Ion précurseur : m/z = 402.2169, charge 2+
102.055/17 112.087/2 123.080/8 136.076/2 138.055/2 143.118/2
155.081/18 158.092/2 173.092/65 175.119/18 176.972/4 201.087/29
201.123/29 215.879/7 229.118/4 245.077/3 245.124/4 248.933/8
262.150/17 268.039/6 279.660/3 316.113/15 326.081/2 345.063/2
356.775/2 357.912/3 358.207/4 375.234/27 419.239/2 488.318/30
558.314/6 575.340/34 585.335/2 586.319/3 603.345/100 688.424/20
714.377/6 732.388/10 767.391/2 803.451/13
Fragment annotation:
y1 175.12
y2 262.15
y3 375.23
y4 488.32
y5 603.35
y6 732.39
b2 201.09
b3 316.11
y1-NH3 158.09
y2-NH3 245.12
y3-NH3 358.21
y5-H2O 585.34
y5-NH3 586.32
y6-H2O 714.38
a2 173.09
LS internal 201.12
DL internal 229.12
ED internal 245.08
immonium E 102.06
immonium R-NH3 112.09
Interpretation: AEDLLSR
Est. probability: 99%
Next best: -
Mods: none
Molecular formula: C33H58N10O13
Monoisotopic mass: 802.4185 Da
Precursor error: +1.0 ppm
Matched intensity: 73%
Cleavages seen: 6 of 6

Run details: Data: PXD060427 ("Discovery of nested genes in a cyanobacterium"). The origin of the sample is Synechocystis sp. PCC 6803. Enzyme used for proteolysis: trypsin. Instrument: Q Exactive HF. These are deconvoluted peaks, so an ion of higher charge, the precursor included, can appear at its 1+ m/z.